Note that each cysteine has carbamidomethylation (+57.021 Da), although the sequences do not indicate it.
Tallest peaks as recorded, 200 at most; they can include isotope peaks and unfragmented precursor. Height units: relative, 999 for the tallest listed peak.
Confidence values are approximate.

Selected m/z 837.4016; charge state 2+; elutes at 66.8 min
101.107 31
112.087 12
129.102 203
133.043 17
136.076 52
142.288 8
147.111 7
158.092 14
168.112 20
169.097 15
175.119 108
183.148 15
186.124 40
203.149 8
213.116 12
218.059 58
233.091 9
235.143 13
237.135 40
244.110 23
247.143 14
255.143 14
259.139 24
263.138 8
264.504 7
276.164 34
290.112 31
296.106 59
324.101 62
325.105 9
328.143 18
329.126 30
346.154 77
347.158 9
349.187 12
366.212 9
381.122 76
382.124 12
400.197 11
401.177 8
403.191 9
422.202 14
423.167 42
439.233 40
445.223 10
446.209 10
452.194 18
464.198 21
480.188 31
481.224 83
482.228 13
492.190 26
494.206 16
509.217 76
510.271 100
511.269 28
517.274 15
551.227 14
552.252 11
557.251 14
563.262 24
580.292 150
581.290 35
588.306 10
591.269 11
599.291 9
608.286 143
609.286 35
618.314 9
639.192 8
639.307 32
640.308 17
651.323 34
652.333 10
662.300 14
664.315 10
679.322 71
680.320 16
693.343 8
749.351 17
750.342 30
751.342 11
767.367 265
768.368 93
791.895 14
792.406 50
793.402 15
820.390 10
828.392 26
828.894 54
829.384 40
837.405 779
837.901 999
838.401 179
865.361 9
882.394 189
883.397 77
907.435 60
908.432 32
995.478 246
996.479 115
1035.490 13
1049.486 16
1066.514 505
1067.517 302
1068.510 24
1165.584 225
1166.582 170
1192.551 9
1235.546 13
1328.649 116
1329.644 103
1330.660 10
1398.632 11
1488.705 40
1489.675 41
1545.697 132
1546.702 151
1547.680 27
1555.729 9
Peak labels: {"101.107": "a1", "112.087": "R-NH3 immonium", "133.043": "C(cam) immonium", "136.076": "Y immonium", "158.092": "y1-NH3", "168.112": "b2-H2O", "169.097": "b2-NH3", "175.119": "y1", "186.124": "b2", "218.059": "internal GC", "235.143": "internal YV-CO", "259.139": "y2-NH3", "263.138": "internal YV", "276.164": "y2", "296.106": "internal CY-CO", "324.101": "internal CY", "325.105": "internal CY 13C", "328.143": "b3-H2O", "329.126": "b3-NH3", "346.154": "b3", "347.158": "b3 13C", "381.122": "internal GCY", "382.124": "internal GCY 13C", "422.202": "y3-NH3", "423.167": "internal CYV", "439.233": "y3", "480.188": "internal GCYV", "481.224": "a4", "482.228": "a4 13C", "492.190": "b4-NH3", "494.206": "internal CYVA", "509.217": "b4", "510.271": "y4", "580.292": "a5", "581.290": "a5 13C", "608.286": "b5", "609.286": "b5 13C", "639.307": "y5", "640.308": "y5 13C", "651.323": "a6", "662.300": "b6-NH3", "679.322": "b6", "680.320": "b6 13C", "749.351": "y6-H2O", "750.342": "b13++", "767.367": "y6", "768.368": "y6 13C", "792.406": "b7", "793.402": "b7 13C", "828.392": "prec-H2O++", "828.894": "prec-NH3++", "837.405": "prec++", "837.901": "prec++ 13C", "838.401": "prec++ 13C2", "865.361": "y7-NH3", "882.394": "y7", "883.397": "y7 13C", "907.435": "b8", "908.432": "b8 13C", "995.478": "y8", "996.479": "y8 13C", "1035.490": "b9", "1049.486": "y9-NH3", "1066.514": "y9", "1067.517": "y9 13C", "1165.584": "y10", "1166.582": "y10 13C", "1328.649": "y11", "1329.644": "y11 13C", "1398.632": "b12", "1545.697": "y13", "1546.702": "y13 13C"}
Possible identities:
* KGCYVALDQEAYTR	99%
PTMs: only the fixed ones | Elemental formula: C72H112N20O24S | Theoretical neutral mass: 1672.7879 Da | Explained intensity: 88% | Bond coverage: 13 of 13 | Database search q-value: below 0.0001 | Source protein: Long-chain fatty acid transport protein 4 (Slc27a4, Q91VE0) | Location: 622-635 | Measured neutral mass: 1672.789 Da

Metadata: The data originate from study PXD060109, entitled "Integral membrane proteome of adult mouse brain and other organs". Source organism: Mus musculus. Membrane preparations extracted with 100 mM Na2CO3 pH 11, pellets solubilized in ComplexioLyte91, short SDS-PAGE, in-gel tryptic digestion; nanoLC C18 reversed-phase, LTQ Orbitrap XL (also Q Exactive HF-X), label-free quantification. Sample details: genotype: wild type; material: intestine; extract: integral membrane fraction (carbonate-extracted); time: adult. The enzyme used for digestion was trypsin.